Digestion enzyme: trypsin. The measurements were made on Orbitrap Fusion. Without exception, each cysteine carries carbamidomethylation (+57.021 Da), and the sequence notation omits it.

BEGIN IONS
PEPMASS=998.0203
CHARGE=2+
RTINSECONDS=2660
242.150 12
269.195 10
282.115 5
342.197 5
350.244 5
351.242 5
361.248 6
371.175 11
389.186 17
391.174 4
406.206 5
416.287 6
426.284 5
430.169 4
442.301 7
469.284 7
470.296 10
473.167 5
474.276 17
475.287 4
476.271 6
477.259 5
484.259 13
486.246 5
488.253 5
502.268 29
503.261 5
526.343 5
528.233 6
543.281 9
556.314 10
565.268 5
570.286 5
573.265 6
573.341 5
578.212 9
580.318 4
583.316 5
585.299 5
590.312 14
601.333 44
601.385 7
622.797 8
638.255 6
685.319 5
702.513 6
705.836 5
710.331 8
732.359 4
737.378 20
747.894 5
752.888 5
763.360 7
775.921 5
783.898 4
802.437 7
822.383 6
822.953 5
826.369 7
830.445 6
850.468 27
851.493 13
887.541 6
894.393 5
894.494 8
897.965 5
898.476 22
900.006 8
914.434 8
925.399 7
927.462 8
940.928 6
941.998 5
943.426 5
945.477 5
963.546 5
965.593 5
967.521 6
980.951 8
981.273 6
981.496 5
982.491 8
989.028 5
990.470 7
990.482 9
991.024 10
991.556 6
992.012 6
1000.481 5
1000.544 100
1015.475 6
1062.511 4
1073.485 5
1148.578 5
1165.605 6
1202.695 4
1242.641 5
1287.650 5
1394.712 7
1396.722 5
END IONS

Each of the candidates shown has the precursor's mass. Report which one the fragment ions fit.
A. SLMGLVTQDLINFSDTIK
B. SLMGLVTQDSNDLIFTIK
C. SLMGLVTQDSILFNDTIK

C, i.e. SLMGLVTQDSILFNDTIK.

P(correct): 0.99
Fragment matches:
mz,ion
361.248,y3 +TIK
476.271,y4 +D
590.312,y5 +N
737.378,y6 +F
850.468,y7 +L
963.546,y8 +I
1165.605,y10 +DS
583.316,y10++
1394.712,y12 +TQ
897.965,y16++
389.186,b4
502.268,b5 +L
601.333,b6 +V
830.445,b8 +TQ
945.477,b9 +D
1148.578,y10-NH3
371.175,b4-H2O
484.259,b5-H2O
927.462,b9-H2O
1015.475,b10-NH3
474.276,a5
573.341,a6
989.028,precursor-H2O++